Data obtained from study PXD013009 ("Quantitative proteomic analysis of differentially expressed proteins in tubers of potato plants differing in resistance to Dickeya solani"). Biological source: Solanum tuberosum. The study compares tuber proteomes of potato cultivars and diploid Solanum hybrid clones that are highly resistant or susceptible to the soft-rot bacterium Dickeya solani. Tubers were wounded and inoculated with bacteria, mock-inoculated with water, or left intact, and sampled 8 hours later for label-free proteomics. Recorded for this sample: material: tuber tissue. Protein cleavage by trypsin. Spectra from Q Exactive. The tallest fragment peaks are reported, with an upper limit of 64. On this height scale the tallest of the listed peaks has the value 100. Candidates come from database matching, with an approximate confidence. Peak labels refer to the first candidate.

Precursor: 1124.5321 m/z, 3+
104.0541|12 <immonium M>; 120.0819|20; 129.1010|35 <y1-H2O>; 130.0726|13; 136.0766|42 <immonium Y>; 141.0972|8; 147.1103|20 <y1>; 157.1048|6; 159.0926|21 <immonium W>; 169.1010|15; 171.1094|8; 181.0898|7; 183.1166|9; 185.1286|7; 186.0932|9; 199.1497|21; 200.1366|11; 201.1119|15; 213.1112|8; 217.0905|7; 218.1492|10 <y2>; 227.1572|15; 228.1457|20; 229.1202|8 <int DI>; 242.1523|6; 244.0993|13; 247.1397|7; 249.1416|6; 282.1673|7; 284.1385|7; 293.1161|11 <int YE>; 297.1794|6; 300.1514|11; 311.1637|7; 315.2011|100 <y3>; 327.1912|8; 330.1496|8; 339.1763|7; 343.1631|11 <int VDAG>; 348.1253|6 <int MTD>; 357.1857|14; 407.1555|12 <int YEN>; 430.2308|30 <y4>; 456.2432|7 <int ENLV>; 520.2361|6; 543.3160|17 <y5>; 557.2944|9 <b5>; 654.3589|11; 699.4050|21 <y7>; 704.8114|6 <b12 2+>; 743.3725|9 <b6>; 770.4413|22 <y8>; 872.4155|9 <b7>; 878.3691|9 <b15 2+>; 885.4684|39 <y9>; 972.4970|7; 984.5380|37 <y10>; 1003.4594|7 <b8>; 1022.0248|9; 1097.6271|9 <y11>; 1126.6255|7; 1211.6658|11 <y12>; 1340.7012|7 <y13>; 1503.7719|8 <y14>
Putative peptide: VKEAEWEMGYNAMTDIYENLVDAGVIDPAK
Estimated confidence: almost certain, 99%
Calculated monoisotopic mass: 3370.5737 Da
Mass error: +0.2 ppm
Share of listed intensity explained: 61%
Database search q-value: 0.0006
From protein: RuBisCO large subunit-binding protein subunit alpha, chloroplastic (KY290_008546, A0ABQ7WAV8)
Location: 517-546
Species: Solanum tuberosum
Precursor neutral mass: 3370.574 Da
Order taken from the database: V1-E5, G9-A12, M13-D15, G24-V25